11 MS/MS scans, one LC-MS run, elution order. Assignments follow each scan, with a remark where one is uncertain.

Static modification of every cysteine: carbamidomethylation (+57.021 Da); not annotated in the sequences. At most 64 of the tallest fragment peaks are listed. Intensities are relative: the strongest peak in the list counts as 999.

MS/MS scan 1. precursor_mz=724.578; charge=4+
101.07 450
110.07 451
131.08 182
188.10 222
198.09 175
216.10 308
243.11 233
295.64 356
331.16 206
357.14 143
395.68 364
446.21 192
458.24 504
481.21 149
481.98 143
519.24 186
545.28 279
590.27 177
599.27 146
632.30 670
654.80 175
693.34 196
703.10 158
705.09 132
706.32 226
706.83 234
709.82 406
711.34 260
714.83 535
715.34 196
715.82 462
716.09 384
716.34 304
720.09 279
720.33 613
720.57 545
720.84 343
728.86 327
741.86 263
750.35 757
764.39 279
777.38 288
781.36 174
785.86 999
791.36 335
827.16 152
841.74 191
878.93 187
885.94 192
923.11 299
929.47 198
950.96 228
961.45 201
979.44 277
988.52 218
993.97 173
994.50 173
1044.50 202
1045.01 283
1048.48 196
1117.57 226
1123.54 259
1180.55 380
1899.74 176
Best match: QSGTPHAETSSGGQAASSHEQ[Deamidated]ARSSPGER
Estimated probability: 90%
Backbone bonds with an ion: 7 of 28; Protein match: Filaggrin (FLG, P20930); Residues: 1004-1032; Taxon: Homo sapiens; Neutral mass: 2894.283 Da; Residues the ladder does not order: Q1-S2, G3-Q14, S17-R23, P26-R29
Annotated peaks: 101.07 -> a1; 110.07 -> imm H; 188.10 -> a2; 198.09 -> b2-H2O; 216.10 -> b2; 243.11 -> internal GGQ; 295.64 -> b6-H2O++; 331.16 -> b7-H2O++; 357.14 -> b4-NH3; 395.68 -> b8-H2O++; 446.21 -> b9-H2O++; 458.24 -> y4; 545.28 -> y5; 590.27 -> b6-H2O; 632.30 -> y6; 706.32 -> y13-NH3++; 706.83 -> y13-NH3++ iso1; 714.83 -> y13++; 720.33 -> p-NH3++++; 720.57 -> p-NH3++++ iso1; 750.35 -> y14++; 785.86 -> y15++

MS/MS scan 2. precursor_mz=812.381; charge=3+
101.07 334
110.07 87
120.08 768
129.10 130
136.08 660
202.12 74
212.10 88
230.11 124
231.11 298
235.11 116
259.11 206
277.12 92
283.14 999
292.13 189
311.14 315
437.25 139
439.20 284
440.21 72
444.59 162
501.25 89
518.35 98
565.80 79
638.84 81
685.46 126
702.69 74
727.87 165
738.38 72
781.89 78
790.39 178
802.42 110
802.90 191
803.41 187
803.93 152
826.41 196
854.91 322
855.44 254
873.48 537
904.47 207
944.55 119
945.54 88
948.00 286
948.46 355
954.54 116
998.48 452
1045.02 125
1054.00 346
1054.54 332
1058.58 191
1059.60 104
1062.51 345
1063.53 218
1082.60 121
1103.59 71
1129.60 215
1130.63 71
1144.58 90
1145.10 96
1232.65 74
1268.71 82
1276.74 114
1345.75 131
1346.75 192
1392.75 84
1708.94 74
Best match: FYQTSVESTDFANAPEESRKK at M+1
Estimated probability: 85%
Other candidates: something unlisted (15%)
Backbone bonds with an ion: 9 of 20; Protein match: Serpin B4 (SERPINB4, P48594); Residues: 126-146; Taxon: Homo sapiens; Neutral mass: 2434.121 Da (M+1 peak); Residues the ladder does not order: F1-Y2, T4-V6, S8-D10, N13-A14, P15-E17, S18-K21
Annotated peaks: 101.07 -> imm Q; 120.08 -> imm F; 129.10 -> y1-H2O; 136.08 -> imm Y; 202.12 -> internal QT-CO; 212.10 -> internal QT-H2O; 230.11 -> internal QT; 283.14 -> a2; 292.13 -> internal YQ; 311.14 -> b2; 437.25 -> y7++; 439.20 -> b3; 518.35 -> y4; 638.84 -> y11++; 790.39 -> y14++; 854.91 -> y15++; 873.48 -> y7; 998.48 -> y18++; 1054.00 -> y19-NH3++; 1058.58 -> y9; 1062.51 -> y19++; 1129.60 -> y10

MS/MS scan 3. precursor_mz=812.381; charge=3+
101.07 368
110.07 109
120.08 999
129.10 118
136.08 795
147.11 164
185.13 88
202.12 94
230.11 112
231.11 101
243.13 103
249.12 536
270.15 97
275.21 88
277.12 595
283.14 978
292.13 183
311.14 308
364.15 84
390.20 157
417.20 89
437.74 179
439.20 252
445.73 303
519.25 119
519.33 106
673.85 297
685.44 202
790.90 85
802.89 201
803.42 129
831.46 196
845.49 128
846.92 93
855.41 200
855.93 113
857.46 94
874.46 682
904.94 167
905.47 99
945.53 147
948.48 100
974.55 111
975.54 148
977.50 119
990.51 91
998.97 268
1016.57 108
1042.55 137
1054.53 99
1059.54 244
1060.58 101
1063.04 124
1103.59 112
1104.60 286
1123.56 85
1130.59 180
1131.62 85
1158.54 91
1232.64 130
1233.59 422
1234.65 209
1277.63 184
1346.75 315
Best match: FYQTSVESTDFANAPEESR[Deamidated]KK
Estimated probability: 90%
Other candidates: FYQTSVESTDFAN[Deamidated]APEESRKK (5%)
Backbone bonds with an ion: 11 of 20; Protein match: Serpin B4 (SERPINB4, P48594); Residues: 126-146; Taxon: Homo sapiens; Neutral mass: 2434.121 Da; Residues the ladder does not order: F1-Y2, T4-S5, E7-D10, N13-A14, P15-E17, S18-R19
Annotated peaks for the first candidate: 101.07 -> imm Q; 120.08 -> imm F; 129.10 -> y1-H2O; 136.08 -> imm Y; 147.11 -> y1; 202.12 -> internal QT-CO; 230.11 -> internal QT; 275.21 -> y2; 283.14 -> a2; 292.13 -> internal YQ; 311.14 -> b2; 364.15 -> internal TDF; 417.20 -> internal TSVE; 437.74 -> y7++; 439.20 -> b3; 519.33 -> y4; 855.41 -> y15++; 874.46 -> y7; 904.94 -> y16++; 998.97 -> y18++; 1059.54 -> y9; 1130.59 -> y10; 1277.63 -> y11

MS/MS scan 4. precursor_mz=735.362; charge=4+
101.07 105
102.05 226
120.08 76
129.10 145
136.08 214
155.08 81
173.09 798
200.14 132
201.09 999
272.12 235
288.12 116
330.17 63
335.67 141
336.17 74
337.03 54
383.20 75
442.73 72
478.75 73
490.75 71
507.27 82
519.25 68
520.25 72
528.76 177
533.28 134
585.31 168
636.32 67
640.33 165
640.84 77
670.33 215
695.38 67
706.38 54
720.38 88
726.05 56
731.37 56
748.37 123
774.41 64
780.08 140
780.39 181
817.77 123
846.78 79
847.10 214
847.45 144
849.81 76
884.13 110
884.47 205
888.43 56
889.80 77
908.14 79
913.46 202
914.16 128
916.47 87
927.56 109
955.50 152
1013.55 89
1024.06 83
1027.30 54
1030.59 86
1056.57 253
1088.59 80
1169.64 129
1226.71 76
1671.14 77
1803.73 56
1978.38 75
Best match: AEAESLYQSKYEELQITAGRHGDSVR at M+1
Estimated probability: 40%
Other candidates: AEAESLYQ[Deamidated]SKYEELQITAGRHGDSVR (10%); AEAESLYQSKYEELQ[Deamidated]ITAGRHGDSVR (10%); something unlisted (40%)
Neutral mass: 2937.419 Da (M+1 peak)
Annotated peaks for the first candidate: 101.07 -> imm Q; 102.05 -> imm E; 136.08 -> imm Y; 173.09 -> a2; 201.09 -> b2; 272.12 -> b3; 288.12 -> internal AES; 335.67 -> y6++; 640.33 -> y12-NH3++; 670.33 -> y6

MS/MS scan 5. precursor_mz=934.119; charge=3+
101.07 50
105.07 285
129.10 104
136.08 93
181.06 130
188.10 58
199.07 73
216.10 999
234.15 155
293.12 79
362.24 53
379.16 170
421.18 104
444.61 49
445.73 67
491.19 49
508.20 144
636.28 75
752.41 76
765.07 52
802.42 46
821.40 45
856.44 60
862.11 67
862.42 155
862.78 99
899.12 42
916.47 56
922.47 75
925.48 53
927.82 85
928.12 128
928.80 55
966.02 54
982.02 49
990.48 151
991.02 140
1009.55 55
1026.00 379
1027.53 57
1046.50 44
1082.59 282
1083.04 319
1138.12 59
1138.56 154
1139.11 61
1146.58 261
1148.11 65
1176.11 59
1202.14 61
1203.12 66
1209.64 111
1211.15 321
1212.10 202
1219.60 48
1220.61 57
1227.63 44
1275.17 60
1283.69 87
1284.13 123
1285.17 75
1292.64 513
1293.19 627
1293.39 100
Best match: SQYEQLAEQNRKDAEAWFNEKSK at M+1
Estimated probability: 90%
Backbone bonds with an ion: 8 of 22; Protein match: Keratin, type I cytoskeletal 10 (KRT10, P13645); Residues: 323-345; Taxon: Homo sapiens; Neutral mass: 2799.335 Da (M+1 peak); Residues the ladder does not order: S1-Q2, Q5-L6, E8-A14, E15-E20, S22-K23
Annotated peaks: 101.07 -> imm Q; 129.10 -> y1-H2O; 136.08 -> imm Y; 188.10 -> a2; 199.07 -> b2-NH3; 216.10 -> b2; 234.15 -> y2; 293.12 -> internal YE; 362.24 -> y3; 379.16 -> b3; 508.20 -> b4; 928.12 -> p-NH3+++; 990.48 -> y16++; 1026.00 -> y17++; 1138.56 -> y9; 1146.58 -> y19++; 1284.13 -> y21-NH3++; 1292.64 -> y21++

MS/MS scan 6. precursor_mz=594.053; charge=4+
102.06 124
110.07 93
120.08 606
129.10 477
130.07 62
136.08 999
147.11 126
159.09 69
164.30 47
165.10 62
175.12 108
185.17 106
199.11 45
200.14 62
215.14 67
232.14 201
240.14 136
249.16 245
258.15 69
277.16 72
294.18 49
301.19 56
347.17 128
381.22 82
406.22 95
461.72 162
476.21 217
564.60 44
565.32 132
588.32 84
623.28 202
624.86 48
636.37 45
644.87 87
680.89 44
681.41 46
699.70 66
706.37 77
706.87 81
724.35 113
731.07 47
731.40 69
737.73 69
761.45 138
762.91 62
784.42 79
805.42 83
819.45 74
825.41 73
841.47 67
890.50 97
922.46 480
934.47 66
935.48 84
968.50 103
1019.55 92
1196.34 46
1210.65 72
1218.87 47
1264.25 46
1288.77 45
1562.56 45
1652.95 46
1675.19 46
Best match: YLGRWYEIEKIPTTFEN[Deamidated]GR
Estimated probability: 90%
Backbone bonds with an ion: 7 of 18; Protein match: Apolipoprotein D (APOD, P05090); Residues: 42-60; Taxon: Homo sapiens; Neutral mass: 2372.183 Da; Residues the ladder does not order: Y1-L2, G3-I11, P12-T14
Annotated peaks: 102.06 -> imm E; 120.08 -> imm F; 136.08 -> imm Y; 159.09 -> imm W; 175.12 -> y1; 232.14 -> y2; 249.16 -> a2; 277.16 -> b2; 347.17 -> y3; 461.72 -> y8++; 476.21 -> y4; 623.28 -> y5; 699.70 -> y17+++

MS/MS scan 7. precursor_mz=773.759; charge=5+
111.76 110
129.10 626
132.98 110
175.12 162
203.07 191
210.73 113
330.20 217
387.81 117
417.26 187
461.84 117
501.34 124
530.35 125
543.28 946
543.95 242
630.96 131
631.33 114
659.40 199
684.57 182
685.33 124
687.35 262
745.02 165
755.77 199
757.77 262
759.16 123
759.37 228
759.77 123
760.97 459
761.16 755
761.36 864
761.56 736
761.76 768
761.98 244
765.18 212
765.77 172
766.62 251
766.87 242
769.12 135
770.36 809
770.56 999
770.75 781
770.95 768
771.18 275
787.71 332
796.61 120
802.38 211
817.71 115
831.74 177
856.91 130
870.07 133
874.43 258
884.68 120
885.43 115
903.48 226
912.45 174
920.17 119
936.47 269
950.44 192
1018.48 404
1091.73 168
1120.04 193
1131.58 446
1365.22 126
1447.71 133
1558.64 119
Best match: SDQSRLDSELKNMQDM[Oxidation]VEDYRNKYEDEINKR
Estimated probability: 45%
Other candidates: SDQSRLDSELKNM[Oxidation]QDMVEDYRNKYEDEINKR (40%)
Protein match: Keratin, type II cytoskeletal 1 (KRT1, P04264); Residues: 247-277; Taxon: Homo sapiens; Neutral mass: 3863.759 Da
Annotated peaks for the first candidate: 175.12 -> y1; 203.07 -> b2; 330.20 -> y5++; 417.26 -> y3; 530.35 -> y4; 543.28 -> y12+++; 659.40 -> y5; 687.35 -> b6; 745.02 -> y17+++; 760.97 -> p-CH4SO^5; 761.16 -> p-CH4SO^5 iso1; 761.36 -> p-CH4SO^5 iso2; 761.56 -> p-CH4SO^5 iso3; 770.36 -> p-NH3^5; 770.56 -> p-NH3^5 iso1; 770.75 -> p-NH3^5 iso2; 770.95 -> p-NH3^5 iso3; 787.71 -> y18+++; 802.38 -> b7; 874.43 -> b15++; 885.43 -> y7-H2O; 903.48 -> y7; 936.47 -> y14++; 1447.71 -> y11-NH3

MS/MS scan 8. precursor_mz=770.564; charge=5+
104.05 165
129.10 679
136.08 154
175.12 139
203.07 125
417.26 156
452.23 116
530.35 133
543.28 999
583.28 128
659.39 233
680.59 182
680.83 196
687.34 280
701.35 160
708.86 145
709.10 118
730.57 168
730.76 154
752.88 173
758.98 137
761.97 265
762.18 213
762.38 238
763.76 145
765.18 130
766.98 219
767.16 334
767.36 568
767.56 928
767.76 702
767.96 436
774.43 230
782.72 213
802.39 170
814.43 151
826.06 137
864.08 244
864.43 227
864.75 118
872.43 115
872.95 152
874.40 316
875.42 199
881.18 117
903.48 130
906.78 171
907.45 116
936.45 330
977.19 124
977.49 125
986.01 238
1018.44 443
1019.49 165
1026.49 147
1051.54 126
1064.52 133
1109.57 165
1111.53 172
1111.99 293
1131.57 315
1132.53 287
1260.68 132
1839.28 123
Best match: SDQSRLDSELKNMQDMVEDYRNKYEDEINKR
Estimated probability: 90%
Backbone bonds with an ion: 16 of 30; Protein match: Keratin, type II cytoskeletal 1 (KRT1, P04264); Residues: 247-277; Taxon: Homo sapiens; Neutral mass: 3847.784 Da; Residues the ladder does not order: S1-D2, Q3-L6, S8-E9, M13-D15, M16-V17, E18-D19, Y20-Y24, N29-K30
Annotated peaks: 104.05 -> imm M; 136.08 -> imm Y; 175.12 -> y1; 203.07 -> b2; 417.26 -> y3; 452.23 -> y7++; 530.35 -> y4; 543.28 -> y12+++; 583.28 -> b15+++; 659.39 -> y5; 687.34 -> b6; 701.35 -> y16+++; 766.98 -> p-H2O^5; 767.16 -> p-NH3^5; 767.36 -> p-NH3^5 iso1; 767.56 -> p-NH3^5 iso2; 767.76 -> p-NH3^5 iso3; 774.43 -> y6; 802.39 -> b7; 814.43 -> y12++; 826.06 -> y19+++; 864.08 -> y20+++; 874.40 -> b15++; 906.78 -> y21+++; 936.45 -> y14++; 977.49 -> y15-NH3++; 1018.44 -> b9

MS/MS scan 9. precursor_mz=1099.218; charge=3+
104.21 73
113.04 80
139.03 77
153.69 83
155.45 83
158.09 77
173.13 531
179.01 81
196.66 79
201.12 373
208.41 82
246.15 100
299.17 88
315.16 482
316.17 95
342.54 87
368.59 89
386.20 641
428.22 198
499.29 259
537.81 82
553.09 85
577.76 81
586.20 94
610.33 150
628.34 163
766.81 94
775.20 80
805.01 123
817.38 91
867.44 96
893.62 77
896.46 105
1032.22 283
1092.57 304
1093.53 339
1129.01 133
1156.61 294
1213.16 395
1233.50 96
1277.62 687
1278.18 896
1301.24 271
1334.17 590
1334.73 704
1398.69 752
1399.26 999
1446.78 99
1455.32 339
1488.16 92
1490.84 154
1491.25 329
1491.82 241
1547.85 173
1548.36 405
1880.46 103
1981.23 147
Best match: TVNALEIELQAQHNLRDSLENTLTESEAR at M+1
Estimated probability: 90%
Backbone bonds with an ion: 8 of 28; Neutral mass: 3294.632 Da (M+1 peak); Residues the ladder does not order: T1-V2, E8-N14, L15-E27, A28-R29
Annotated peaks: 158.09 -> y1-NH3; 173.13 -> a2; 201.12 -> b2; 246.15 -> y2; 299.17 -> internal NAL; 315.16 -> b3; 386.20 -> b4; 499.29 -> b5; 628.34 -> b6; 867.44 -> y15++; 1277.62 -> y22++; 1334.17 -> y23++; 1398.69 -> y24++

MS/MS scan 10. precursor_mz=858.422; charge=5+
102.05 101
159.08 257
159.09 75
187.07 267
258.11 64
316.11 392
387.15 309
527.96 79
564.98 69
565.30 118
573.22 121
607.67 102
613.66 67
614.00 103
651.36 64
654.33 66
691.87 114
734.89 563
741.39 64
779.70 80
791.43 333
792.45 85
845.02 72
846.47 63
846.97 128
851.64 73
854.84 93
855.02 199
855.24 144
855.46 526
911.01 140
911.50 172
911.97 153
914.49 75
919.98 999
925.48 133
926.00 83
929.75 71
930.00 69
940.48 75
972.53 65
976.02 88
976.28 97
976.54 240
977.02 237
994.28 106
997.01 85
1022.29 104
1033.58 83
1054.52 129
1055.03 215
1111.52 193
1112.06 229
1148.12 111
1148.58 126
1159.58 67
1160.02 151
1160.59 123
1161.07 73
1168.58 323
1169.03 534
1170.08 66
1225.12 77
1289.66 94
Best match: DAEAWFNEKSKELTTEIDNN[Deamidated]IEQISSYKSEITELRR
Estimated probability: 25%
Other candidates: DAEAWFNEKSKELTTEIDN[Deamidated]NIEQISSYKSEITELRR (25%); DAEAWFNEKSKELTTEIDNNIEQISSYKSEITELRR at M+1 (20%); DAEAWFN[Deamidated]EKSKELTTEIDNNIEQISSYKSEITELRR (15%); something unlisted (15%)
Protein match: Keratin, type I cytoskeletal 10 (KRT10, P13645); Residues: 335-370; Taxon: Homo sapiens; Neutral mass: 4287.074 Da
Annotated peaks for the first candidate: 102.05 -> imm E; 159.08 -> a2; 159.09 -> imm W; 187.07 -> b2; 258.11 -> internal EQ; 316.11 -> b3; 387.15 -> b4; 527.96 -> y13+++; 573.22 -> b5; 613.66 -> y15+++; 614.00 -> y15+++ iso1; 651.36 -> y16+++; 734.89 -> y12++; 791.43 -> y13++; 846.47 -> y14-H2O++; 855.02 -> p-NH3^5; 855.46 -> y14++; 919.98 -> y15++; 976.54 -> y16++; 1111.52 -> b19++; 1148.58 -> y19++; 1160.02 -> b20-H2O++; 1169.03 -> b20++

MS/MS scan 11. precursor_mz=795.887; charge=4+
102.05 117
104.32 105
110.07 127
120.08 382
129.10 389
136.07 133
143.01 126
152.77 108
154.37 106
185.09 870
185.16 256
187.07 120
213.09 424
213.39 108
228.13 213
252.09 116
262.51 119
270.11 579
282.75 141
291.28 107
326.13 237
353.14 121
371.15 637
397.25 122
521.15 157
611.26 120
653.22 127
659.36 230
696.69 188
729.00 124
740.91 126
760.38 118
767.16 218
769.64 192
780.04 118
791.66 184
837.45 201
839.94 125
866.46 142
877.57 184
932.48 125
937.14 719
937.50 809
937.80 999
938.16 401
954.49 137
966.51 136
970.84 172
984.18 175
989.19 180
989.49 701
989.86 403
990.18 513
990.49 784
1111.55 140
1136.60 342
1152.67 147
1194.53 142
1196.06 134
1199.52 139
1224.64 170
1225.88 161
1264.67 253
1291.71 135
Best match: DPGTPDQFLRDFLKGEVQFGSWFDHIK at M+1
Estimated probability: 35%
Other candidates: DPGTPDQ[Deamidated]FLRDFLKGEVQFGSWFDHIK (30%); DPGTPDQFLRDFLKGEVQ[Deamidated]FGSWFDHIK (25%)
Protein match: Sulfotransferase 2B1 (SULT2B1, O00204); Residues: 168-194; Taxon: Homo sapiens; Neutral mass: 3179.519 Da (M+1 peak)
Annotated peaks for the first candidate: 102.05 -> imm E; 110.07 -> imm H; 120.08 -> imm F; 129.10 -> y1-H2O; 185.09 -> a2; 213.09 -> b2; 252.09 -> b3-H2O; 270.11 -> b3; 353.14 -> b4-H2O; 371.15 -> b4; 397.25 -> y3; 659.36 -> y5; 866.46 -> y21+++; 932.48 -> y7; 937.14 -> y23+++; 970.84 -> y24+++; 989.49 -> y8; 990.49 -> y8 iso1

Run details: The specimen is from Homo sapiens. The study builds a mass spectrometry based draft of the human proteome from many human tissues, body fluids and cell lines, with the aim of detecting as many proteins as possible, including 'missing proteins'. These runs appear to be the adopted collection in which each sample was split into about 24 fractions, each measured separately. The proteins had been digested by trypsin. For these spectra the fragmentation method was HCD.